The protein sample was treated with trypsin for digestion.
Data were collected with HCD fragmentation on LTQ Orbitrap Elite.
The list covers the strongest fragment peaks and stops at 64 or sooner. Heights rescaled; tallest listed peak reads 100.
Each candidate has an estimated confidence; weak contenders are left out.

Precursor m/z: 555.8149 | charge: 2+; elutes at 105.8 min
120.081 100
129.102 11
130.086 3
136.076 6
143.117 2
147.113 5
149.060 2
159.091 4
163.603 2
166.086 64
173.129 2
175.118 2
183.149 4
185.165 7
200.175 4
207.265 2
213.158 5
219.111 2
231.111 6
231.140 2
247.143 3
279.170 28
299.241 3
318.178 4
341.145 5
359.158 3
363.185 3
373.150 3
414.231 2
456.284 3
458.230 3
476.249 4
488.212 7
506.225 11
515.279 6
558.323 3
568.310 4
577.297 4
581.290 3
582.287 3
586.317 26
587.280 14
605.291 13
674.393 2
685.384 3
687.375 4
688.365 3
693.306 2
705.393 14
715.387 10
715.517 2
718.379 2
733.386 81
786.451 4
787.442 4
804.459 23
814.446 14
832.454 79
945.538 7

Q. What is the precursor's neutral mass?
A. 1109.615 Da, which is the difference m/z − 1.00728 multiplied by 2.

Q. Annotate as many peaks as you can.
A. 166.09: y1 | 279.17: y2 | 414.23: b4 | 515.28: b5 | 586.32: b6 | 733.39: b7 | 832.45: b8 | 945.54: b9 | 568.31: b6-18 | 814.45: b8-18 | 200.18: a2 | 558.32: a6 | 705.39: a7 | 804.46: a8 | 185.17: VI-28 internal | 213.16: VI internal | 219.11: AF internal | 247.14: FV internal | 318.18: AFV internal | 359.16: EGTA internal | 120.08: imm. F

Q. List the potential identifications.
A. KVEGTAFVIF 99%

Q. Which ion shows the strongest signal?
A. m/z 120.081 corresponds to imm. F, i.e. the immonium ion of phenylalanine.

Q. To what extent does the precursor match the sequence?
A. Compared with the calculated m/z (555.8133), the error amounts to +2.8 ppm.

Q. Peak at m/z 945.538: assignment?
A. That peak, m/z 945.538, is b9: the first 9 residues (KVEGTAFVI), charge 1+.

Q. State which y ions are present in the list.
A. y1 and y2.